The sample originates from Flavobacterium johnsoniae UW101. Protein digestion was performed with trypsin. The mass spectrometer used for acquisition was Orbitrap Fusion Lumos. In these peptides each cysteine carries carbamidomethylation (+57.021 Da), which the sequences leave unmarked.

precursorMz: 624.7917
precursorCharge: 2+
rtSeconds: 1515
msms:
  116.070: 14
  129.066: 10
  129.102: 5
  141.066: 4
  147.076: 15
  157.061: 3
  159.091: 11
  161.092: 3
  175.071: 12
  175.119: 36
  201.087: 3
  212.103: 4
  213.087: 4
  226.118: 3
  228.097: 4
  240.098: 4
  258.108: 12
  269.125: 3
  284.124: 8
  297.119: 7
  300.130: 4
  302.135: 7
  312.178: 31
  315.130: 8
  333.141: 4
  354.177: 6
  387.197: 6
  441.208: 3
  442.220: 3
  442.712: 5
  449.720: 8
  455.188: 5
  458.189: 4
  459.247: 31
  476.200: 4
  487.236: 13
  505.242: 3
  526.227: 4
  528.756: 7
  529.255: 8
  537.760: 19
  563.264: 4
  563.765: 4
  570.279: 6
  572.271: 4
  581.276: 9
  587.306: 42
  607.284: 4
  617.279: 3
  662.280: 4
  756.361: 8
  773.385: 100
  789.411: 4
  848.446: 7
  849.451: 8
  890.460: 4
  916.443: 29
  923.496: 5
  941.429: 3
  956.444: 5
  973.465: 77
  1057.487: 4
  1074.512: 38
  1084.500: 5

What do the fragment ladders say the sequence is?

The 2+ precursor at m/z 624.7917 corresponds to a neutral mass of 1247.569 Da.

Take water plus a proton (19.018) as the start and read the y series from the C-terminus:
y1 175.119: +156.101 = R
y2 312.178: +137.059 = H
y3 459.247: +147.069 = F
y4 587.306: +128.059 = Q
y5 773.385: +186.079 = W
y6 916.443: +143.058 = E(+14.02)
y7 973.465: +57.022 = G
y8 1074.512: +101.047 = T
From the last y ion up to MH+: 174.06 = tentatively S + S

b series, reading in from the N-terminus, initial value a proton (1.007):
b2 175.071: +174.064 = tentatively S + S
b4 333.141: +158.070 = possibly A + S, or G + T
b5 476.200: +143.059 = E(+14.02)
b6 662.280: +186.080 = W

Combined: {174.064}TGE[Methyl]WQFHR. These steps give only the mass of each gap.

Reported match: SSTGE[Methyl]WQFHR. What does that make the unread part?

174.064: SS, 174.064 by calculation
The peptide's calculated mass is 1247.568 Da.

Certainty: 90%
Assigned peaks: a(2)+ (147.076), b(2)-H2O+ (157.061), Imm-W (159.091), b(2)+ (175.071), y(1)+ (175.119), internal GE[Methyl] (201.087), b(3)-H2O+ (258.108), internal TGE[Methyl]-H2O (284.124), internal TGE[Methyl] (302.135), y(2)+ (312.178), b(4)-H2O+ (315.130), b(4)+ (333.141), y(5)++ (387.197), y(3)-NH3+ (442.220), y(6)-H2O++ (449.720), b(5)-H2O+ (458.189), y(3)+ (459.247), b(5)+ (476.200), y(7)++ (487.236), y(8)-H2O++ (528.756), y(8)-H2O++ M+1 (529.255), y(8)++ (537.760), y(4)-NH3+ (570.279), y(9)-H2O++ (572.271), y(9)++ (581.276), y(4)+ (587.306), b(6)+ (662.280), y(5)-NH3+ (756.361), y(5)+ (773.385), y(6)+ (916.443), y(7)-NH3+ (956.444), y(7)+ (973.465), y(8)-NH3+ (1057.487), y(8)+ (1074.512)